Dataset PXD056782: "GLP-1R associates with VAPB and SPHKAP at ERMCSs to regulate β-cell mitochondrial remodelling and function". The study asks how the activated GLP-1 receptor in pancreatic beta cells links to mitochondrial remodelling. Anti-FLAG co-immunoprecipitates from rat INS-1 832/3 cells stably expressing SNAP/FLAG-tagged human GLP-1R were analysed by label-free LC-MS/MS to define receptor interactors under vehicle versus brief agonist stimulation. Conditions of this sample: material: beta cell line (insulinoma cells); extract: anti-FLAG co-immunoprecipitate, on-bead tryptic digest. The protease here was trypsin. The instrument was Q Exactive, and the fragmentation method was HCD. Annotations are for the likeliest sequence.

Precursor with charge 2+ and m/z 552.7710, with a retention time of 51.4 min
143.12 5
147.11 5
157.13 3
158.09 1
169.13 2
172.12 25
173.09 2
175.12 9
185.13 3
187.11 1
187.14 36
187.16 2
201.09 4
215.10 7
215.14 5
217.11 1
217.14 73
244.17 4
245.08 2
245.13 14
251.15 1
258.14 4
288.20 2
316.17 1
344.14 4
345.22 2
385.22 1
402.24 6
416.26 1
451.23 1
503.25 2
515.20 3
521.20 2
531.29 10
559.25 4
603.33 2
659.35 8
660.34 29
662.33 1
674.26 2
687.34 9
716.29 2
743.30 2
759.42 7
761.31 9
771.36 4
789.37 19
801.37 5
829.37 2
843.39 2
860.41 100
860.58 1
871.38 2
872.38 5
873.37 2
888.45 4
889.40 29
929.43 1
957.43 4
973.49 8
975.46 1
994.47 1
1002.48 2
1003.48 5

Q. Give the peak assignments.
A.
y1 175.12
y2 288.20
y3 402.24
y4 531.29
y5 660.34
y6 789.37
y7 860.41
y8 973.49
b2 245.13
b3 316.17
y1-NH3 158.09
y3-NH3 385.22
y6-H2O 771.36
y7-NH3 843.39
a2 217.14
internal IA-CO 157.13
internal AE-CO 173.09
internal IA 185.13
internal AE 201.09

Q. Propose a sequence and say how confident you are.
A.
  MIAEEENLR (confidence 0.99)
Probable second peptide in the scan: VDEVGGEALGR (2+), giving b2 215.10, b3 344.14, y3 345.22, y7 659.35, y10 1002.48